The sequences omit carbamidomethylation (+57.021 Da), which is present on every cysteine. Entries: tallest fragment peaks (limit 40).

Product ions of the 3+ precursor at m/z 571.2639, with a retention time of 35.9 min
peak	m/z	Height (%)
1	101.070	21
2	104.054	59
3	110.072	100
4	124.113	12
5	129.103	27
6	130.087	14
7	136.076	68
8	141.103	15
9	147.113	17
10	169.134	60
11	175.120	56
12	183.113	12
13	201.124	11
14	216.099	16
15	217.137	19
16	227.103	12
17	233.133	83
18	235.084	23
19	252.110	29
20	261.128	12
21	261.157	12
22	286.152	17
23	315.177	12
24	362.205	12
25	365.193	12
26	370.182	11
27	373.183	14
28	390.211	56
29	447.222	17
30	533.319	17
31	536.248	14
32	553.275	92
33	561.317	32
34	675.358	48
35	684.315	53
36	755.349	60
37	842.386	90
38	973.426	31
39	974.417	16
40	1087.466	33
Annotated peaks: Imm-Q at 101.070; Imm-M at 104.054; Imm-H at 110.072; Imm-Y at 136.076; y1+ at 175.120; int SQ at 216.099; a2+ at 233.133; int NH at 252.110; b2+ at 261.128; y2-NH3+ at 286.152; int INH at 365.193; b6++ at 370.182; y3-NH3+ at 373.183; y3+ at 390.211; y4-NH3+ at 536.248; y4+ at 553.275; b5-CH4SO+ at 561.317; b6-CH4SO+ at 675.358; y5+ at 684.315; y6+ at 755.349; y7+ at 842.386; y8+ at 973.426; y9+ at 1087.466
Putative peptide: M(ox)IINHNMSAMYSQR
Confidence: firm, 99%
Other candidates: none
Modifications: oxidation on M1
Elemental formula: C70H114N22O22S3
Calculated monoisotopic mass: 1710.7640 Da
Share of listed intensity explained: 77%
Source protein: Flagellin (HMPREF9195_00385, A0AA87NND2)
Residues the ladder does not order: M1-I2, I3-H5, S12-Q13

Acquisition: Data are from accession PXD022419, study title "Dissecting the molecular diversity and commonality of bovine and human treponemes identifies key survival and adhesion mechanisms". Sample details: organism: Treponema sp. T19; material: cell pellet. Digested with trypsin. Instrument: Q Exactive.